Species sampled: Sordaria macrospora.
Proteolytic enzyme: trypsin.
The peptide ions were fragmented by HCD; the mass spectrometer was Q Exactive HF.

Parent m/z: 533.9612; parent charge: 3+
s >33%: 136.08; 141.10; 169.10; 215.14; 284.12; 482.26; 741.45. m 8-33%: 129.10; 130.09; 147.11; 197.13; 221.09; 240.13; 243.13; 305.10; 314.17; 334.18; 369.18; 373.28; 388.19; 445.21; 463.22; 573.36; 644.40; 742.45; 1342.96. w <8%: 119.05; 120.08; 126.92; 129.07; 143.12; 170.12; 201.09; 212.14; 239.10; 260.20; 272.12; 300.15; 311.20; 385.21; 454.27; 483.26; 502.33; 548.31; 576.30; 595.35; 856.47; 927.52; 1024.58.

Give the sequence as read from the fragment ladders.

Precursor record: m/z 533.9612 | charge 3+ | neutral mass 1598.862 Da.

For the y series, read from the C-terminus and start from water plus a proton (19.018):
y1 147.11: +128.09 = K
y2 260.20: +113.09 = L/I
y3 373.28: +113.08 = L/I
y4 502.33: +129.05 = E
y5 573.36: +71.03 = A
y6 644.40: +71.04 = A
y7 741.45: +97.05 = P
y ion 927.52: +186.07 = a gap that may be W, or A + D, or E + G (this step gives no order)
y ion 1024.58: +97.06 = P
Subtracting the last y ion from MH+: 575.29 = an unassigned stretch

From a start of one proton (1.007), the b ions read from the N-terminal end:
b2 243.13: +242.12 = a gap that may be E + L/I, or K + N (this step gives no order)
b4 463.22: +220.09 = a gap that may be G + Y (this step gives no order)
b5 576.30: +113.08 = L/I

These singly charged ions give only part of the sequence: {242.12}{220.09}LP{186.07}PAAELLK. L is written for L/I.

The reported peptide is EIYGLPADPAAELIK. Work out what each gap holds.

242.12 = EI (calculated 242.127)
220.09 = YG (calculated 220.085)
186.07 = AD (calculated 186.064)
The whole peptide comes to 1598.856 Da, against 1598.862 measured.

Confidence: 0.99
Labelled peaks: {"imm(Y)": 136.08, "internal PAD": 284.12, "a2": 215.14, "y7": 741.45, "internal PA-CO": 141.10, "internal PA": 169.10, "internal PAAEL": 482.26, "b4-H2O": 445.21, "y6": 644.40, "b3-H2O": 388.19, "internal PAAE": 369.18, "y5": 573.36, "y1": 147.11, "b4": 463.22, "b2": 243.13, "y1-H2O": 129.10, "internal PAA": 240.13, "internal AEL": 314.17, "y1-NH3": 130.09, "internal YG": 221.09, "internal IYG": 334.18, "y3": 373.28, "internal AE": 201.09, "internal AAE": 272.12, "a5": 548.31, "y4": 502.33, "internal PAAELI": 595.35, "b5": 576.30, "internal AAEL": 385.21, "y2": 260.20, "y9": 927.52, "y10": 1024.58}